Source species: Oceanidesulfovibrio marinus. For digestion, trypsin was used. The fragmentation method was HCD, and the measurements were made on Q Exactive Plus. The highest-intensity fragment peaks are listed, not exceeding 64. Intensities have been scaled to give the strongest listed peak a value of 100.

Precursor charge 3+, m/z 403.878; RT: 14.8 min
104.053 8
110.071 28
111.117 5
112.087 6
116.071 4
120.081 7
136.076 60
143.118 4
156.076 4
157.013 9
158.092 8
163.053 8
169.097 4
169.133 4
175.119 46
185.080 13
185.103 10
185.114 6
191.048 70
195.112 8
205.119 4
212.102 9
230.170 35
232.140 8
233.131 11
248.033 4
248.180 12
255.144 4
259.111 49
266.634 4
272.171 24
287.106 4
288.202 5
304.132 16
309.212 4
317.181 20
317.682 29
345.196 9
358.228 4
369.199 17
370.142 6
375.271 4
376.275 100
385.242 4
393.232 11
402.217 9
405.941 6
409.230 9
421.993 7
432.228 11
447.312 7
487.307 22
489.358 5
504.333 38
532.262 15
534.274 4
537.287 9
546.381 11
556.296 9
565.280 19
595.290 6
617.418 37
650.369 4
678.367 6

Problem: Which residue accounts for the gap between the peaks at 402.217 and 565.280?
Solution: The spacing comes out at 163.063. That corresponds to tyrosine (Y), residue mass 163.063.

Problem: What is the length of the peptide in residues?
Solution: The peptide is 8 residues long.

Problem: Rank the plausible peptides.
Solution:
1. [TMT6plex]-N[Deamidated]GYIYHGR [99%]

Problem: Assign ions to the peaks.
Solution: Imm-H 110.071 | Imm-R-NH3 112.087 | Imm-Y 136.076 | y1-NH3 158.092 | y1 175.119 | y3 2+ 185.103 | tag ion 230.170 | y2 232.140 | y4 2+ 266.634 | b1 345.196 | y3 369.199 | b2 402.217 | y4 532.262 | a3 537.287 | b3 565.280 | a4 650.369 | b4 678.367

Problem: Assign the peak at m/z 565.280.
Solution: Ion b3 is the peak at m/z 565.280: the first 3 residues (NGY), charge 1+.

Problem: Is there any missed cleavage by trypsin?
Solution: None were missed.

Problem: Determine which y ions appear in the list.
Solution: y1, y2, y3 and y4.

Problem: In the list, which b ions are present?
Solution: b1, b2, b3 and b4.